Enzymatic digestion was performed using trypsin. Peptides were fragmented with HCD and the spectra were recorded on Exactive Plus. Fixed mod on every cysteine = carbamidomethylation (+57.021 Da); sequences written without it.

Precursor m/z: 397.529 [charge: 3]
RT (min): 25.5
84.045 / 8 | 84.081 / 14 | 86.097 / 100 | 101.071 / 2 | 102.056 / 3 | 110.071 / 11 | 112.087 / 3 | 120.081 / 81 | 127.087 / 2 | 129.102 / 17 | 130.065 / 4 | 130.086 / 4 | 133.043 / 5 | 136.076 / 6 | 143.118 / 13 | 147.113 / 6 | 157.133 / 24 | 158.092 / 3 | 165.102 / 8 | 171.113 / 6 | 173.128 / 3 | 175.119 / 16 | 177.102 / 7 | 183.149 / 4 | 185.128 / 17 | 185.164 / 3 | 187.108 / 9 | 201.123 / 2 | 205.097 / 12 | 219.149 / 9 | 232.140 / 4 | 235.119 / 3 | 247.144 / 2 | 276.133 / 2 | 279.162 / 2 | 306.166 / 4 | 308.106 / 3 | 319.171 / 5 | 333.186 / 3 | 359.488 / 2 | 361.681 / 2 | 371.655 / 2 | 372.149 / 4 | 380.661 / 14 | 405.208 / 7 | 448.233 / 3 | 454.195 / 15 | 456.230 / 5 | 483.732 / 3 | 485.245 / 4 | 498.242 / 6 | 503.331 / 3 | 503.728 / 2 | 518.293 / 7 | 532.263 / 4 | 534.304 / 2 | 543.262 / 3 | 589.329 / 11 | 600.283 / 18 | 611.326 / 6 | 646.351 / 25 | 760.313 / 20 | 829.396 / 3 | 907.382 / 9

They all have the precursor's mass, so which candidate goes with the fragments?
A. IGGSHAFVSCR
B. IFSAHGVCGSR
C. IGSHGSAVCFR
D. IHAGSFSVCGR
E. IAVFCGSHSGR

E, peptide IAVFCGSHSGR. The b and y ions that match come to 2 for A, 2 for B, 2 for C, 2 for D and 12 for E.

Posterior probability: 0.99
Assignments: 86.10 = Imm-L/I, 120.08 = Imm-F, 157.13 = a2, 760.31 = y7, 600.28 = y6, 185.13 = b2, 175.12 = y1, 454.20 = y8^2, 380.66 = y7^2, 143.12 = int AV-CO, 110.07 = Imm-H, 219.15 = int VF-CO, 907.38 = y8, 171.11 = int AV, 133.04 = Imm-C(cam), 456.23 = y4, 319.17 = y3, 232.14 = y2, 372.15 = y7-NH3^2, 543.26 = y5, 158.09 = y1-NH3, 308.11 = int FC, 112.09 = Imm-R-NH3, 503.73 = y9^2, 247.14 = int VF, 371.66 = y7-H2O^2